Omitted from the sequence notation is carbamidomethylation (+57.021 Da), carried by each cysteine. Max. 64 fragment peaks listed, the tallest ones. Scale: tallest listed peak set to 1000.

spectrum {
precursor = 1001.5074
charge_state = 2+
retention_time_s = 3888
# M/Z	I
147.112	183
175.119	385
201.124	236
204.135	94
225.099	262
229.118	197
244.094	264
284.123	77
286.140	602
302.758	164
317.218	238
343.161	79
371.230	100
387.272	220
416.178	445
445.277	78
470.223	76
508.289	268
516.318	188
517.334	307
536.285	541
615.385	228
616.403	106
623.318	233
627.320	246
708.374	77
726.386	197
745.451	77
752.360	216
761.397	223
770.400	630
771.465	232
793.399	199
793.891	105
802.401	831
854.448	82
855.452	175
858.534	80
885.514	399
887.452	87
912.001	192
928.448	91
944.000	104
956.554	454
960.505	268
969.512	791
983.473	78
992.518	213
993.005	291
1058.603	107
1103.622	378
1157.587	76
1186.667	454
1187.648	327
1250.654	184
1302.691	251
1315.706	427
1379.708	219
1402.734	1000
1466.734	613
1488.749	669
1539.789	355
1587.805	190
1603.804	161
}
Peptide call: DLGIHSEM(ox)FANGVVELVR [99%]
Modified residues: oxidation on M8
Elemental formula: C87H140N24O28S
Matched intensity: 68%
Backbone bonds with an ion: 15 of 17
Taxon: Drosophila melanogaster
Observed mass: 2001.000 Da
Ion assignments: 1402.734: y13-CH4SO, 802.401: y14^2, 969.512: prec-CH4SO^2, 770.400: y14-CH4SO^2, 1466.734: y13, 286.140: b3, 536.285: b5, 956.554: y9, 1186.667: y11-CH4SO, 1315.706: y12-CH4SO, 885.514: y8, 175.119: y1, 1103.622: y10, 1539.789: y14-CH4SO, 993.005: prec-NH3^2, 508.289: a5, 225.099: internal HS, 201.124: a2, 623.318: b6, 771.465: y7, 615.385: y5, 387.272: y3, 1379.708: y12, 752.360: b7, 793.399: y14-H2O^2, 229.118: b2, 912.001: y17-CH4SO^2, 516.318: y4, 1250.654: y11, 855.452: y16-CH4SO^2, 1603.804: y14, 793.891: y14-NH3^2, 944.000: y17^2, 887.452: y16^2

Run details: The sample analysed here came from Drosophila melanogaster. The proteins underwent trypsin digestion. Data were collected with HCD fragmentation on Q Exactive HF.